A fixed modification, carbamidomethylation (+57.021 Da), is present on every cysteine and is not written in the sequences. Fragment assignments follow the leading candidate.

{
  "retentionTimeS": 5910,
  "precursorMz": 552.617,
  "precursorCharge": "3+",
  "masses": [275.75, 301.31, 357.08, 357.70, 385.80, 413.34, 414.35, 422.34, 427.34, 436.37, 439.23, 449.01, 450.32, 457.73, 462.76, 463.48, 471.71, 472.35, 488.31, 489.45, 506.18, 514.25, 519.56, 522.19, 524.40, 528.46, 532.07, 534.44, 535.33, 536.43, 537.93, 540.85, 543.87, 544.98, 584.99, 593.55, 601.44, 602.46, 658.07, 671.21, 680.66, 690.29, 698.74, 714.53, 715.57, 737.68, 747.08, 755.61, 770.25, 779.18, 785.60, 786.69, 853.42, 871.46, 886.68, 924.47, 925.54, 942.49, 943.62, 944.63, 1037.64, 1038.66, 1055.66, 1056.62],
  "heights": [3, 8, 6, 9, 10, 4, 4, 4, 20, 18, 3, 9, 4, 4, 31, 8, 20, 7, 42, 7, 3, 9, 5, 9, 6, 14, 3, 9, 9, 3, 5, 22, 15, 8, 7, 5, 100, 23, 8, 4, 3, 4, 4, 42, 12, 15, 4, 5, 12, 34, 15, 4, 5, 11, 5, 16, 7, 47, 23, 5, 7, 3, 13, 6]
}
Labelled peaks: 488.31 y4, 601.44 y5, 301.31 y5^2, 714.53 y6, 785.60 y7, 886.68 y8, 737.68 y13^2, 413.34 b4, 275.75 b5^2, 770.25 b7, 385.80 b7^2, 871.46 b8, 436.37 b8^2, 942.49 b9, 471.71 b9^2, 1055.66 b10, 528.46 b10^2, 584.99 b11^2, 755.61 b14^2, 853.42 b8-H2O, 427.34 b8-H2O^2, 924.47 b9-H2O, 462.76 b9-H2O^2, 489.45 y4 13C, 602.46 y5 13C, 715.57 y6 13C, 786.69 y7 13C, 925.54 b9-H2O 13C, 1056.62 b10 13C
Suggested sequence: [Delta:H(2)C(2)]-VGDDHYGTAILNNLK
Match confidence: 0.75
Alternatives: something unlisted (0.25)

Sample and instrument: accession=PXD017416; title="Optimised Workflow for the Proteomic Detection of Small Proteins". Sample: Bacillus subtilis subsp. subtilis str. 168. The sample: strain: 168 trp+; material: cells; extract: trypsin digest; method: LTQ Orbitrap Elite, CID. Cleavage enzyme: trypsin. Dissociation method: CID. Expect fragment mass errors of up to 0.5 m/z.